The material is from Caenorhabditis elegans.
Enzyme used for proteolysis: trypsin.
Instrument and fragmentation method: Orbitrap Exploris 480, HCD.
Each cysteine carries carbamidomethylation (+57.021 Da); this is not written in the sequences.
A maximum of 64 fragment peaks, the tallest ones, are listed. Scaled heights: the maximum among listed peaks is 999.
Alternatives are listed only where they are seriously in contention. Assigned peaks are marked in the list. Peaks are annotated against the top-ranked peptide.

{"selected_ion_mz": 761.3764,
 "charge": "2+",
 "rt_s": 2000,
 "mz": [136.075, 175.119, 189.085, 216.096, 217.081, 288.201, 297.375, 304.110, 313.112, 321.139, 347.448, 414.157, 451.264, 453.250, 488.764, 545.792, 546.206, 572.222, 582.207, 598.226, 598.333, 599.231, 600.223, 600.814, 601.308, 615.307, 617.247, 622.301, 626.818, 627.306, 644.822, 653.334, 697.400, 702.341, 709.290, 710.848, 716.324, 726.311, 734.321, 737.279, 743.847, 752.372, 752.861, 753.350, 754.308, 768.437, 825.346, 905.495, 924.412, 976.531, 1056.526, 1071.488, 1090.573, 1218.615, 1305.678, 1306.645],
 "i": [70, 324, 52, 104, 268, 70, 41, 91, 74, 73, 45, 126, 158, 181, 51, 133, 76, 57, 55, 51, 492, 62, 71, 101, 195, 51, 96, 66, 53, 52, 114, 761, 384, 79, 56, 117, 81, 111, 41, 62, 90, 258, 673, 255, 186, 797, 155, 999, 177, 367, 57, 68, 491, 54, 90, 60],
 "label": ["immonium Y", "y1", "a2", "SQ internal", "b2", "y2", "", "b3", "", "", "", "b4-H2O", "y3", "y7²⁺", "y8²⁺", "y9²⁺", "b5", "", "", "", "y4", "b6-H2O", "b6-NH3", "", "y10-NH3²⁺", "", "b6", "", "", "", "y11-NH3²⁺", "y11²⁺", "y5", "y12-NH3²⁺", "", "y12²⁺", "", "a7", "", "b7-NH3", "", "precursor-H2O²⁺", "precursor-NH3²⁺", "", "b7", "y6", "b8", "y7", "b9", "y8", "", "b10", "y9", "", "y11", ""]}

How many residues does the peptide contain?
Peptide length = 13 residues.

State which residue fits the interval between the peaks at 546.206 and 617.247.
A difference of 71.041 is observed; it matches alanine (A), residue mass 71.037.

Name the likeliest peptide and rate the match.
TDSQNAHAVFYLR
Probability: 99%

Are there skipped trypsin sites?
It has none.

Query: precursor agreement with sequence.
The expected m/z is 761.3759, making the error +0.7 ppm.